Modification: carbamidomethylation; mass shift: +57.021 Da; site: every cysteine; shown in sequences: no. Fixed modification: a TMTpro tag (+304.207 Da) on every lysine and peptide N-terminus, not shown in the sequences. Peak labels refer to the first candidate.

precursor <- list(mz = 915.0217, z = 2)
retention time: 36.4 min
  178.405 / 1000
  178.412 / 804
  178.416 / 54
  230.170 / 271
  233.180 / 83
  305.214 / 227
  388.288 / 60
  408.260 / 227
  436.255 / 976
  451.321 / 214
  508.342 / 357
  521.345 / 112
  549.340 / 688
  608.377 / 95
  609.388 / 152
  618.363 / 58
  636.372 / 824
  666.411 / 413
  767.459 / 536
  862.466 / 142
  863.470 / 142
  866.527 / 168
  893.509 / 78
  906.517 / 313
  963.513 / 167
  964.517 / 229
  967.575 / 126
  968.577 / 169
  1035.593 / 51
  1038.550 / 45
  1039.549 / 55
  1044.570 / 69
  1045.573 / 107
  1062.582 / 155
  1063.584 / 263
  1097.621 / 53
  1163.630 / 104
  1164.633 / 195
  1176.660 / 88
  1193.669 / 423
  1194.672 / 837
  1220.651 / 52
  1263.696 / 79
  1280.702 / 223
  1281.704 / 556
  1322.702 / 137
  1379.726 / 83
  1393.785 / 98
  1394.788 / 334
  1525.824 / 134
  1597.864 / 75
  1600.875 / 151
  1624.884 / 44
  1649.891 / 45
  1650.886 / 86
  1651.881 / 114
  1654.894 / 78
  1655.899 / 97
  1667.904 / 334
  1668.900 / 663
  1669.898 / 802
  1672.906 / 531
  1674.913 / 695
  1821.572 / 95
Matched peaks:
451.321 y1 +K
508.342 y2 +G
609.388 y3 +T
666.411 y4 +G
767.459 y5 +T
866.527 y6 +V
967.575 y7 +T
1193.669 y9 +PE
1280.702 y10 +S
1393.785 y11 +I
436.255 b1 +M
549.340 b2 +I
636.372 b3 +S
862.466 b5 +PE
963.513 b6 +T
1062.582 b7 +V
1163.630 b8 +T
1220.651 b9 +G
618.363 b3-H2O
1044.570 b7-H2O
408.260 a1
521.345 a2
608.377 a3
305.214 intact tag
863.470 b5 isotope
First choice: MISPETVTGTGK
How sure: 99%
Mass error: +1.5 ppm
Bond coverage: 10 of 11
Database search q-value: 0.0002
Termini: one end was not made by the enzyme
Order not shown by the fragments: P4-E5

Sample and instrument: The sample was sourced from Homo sapiens. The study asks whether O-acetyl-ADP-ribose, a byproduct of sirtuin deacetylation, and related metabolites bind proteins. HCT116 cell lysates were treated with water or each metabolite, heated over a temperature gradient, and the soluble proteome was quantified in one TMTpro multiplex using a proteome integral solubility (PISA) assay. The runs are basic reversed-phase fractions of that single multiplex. Recorded for this sample: strain: HCT116; material: cell lysate; extract: soluble fraction after 48-58 °C heat gradient; multiplexed treatments: water control, O-acetyl-ADP-ribose, ADP-ribose, nicotinamide, NAD, AMP (1 mM each). The digesting enzyme was trypsin. Acquisition: HCD on Orbitrap Fusion Lumos.